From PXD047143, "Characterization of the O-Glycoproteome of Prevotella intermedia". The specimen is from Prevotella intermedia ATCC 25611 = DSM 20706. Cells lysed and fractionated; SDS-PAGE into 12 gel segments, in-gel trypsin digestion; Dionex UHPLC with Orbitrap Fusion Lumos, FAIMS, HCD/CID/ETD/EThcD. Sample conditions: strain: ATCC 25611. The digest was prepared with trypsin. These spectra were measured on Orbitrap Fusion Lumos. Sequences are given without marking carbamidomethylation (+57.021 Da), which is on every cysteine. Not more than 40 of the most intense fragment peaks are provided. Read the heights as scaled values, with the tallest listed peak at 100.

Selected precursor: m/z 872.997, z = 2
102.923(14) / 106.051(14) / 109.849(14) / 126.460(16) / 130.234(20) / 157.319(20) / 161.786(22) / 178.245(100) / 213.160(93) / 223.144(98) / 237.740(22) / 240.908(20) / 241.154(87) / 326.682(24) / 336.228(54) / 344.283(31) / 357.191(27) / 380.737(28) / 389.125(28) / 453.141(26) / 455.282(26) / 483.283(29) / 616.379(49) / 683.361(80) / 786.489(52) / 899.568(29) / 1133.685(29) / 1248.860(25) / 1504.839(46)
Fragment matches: y5+ = 616.379, y7+ +GI = 786.489, y8+ +L = 899.568, y10+ +AY = 1133.685, y13+ +IEE = 1504.839, b2+ +(+26)-IT = 241.154, b4+ +IE = 483.283, b6+ +EA = 683.361, b2-H2O+ = 223.144, b3-H2O+ = 336.228, a2+ = 213.160, int. IGW = 357.191
Top hit: (+26)-ITIEEAYLGIGWLLK (strong, 90%)
Modified residues: an acetaldehyde adduct on the N-terminus
Intensity explained: 60%
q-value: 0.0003
Neutral mass: 1743.979 Da
Order not shown by the fragments: I1-T2, I3-E4, G9-I10, G11-K15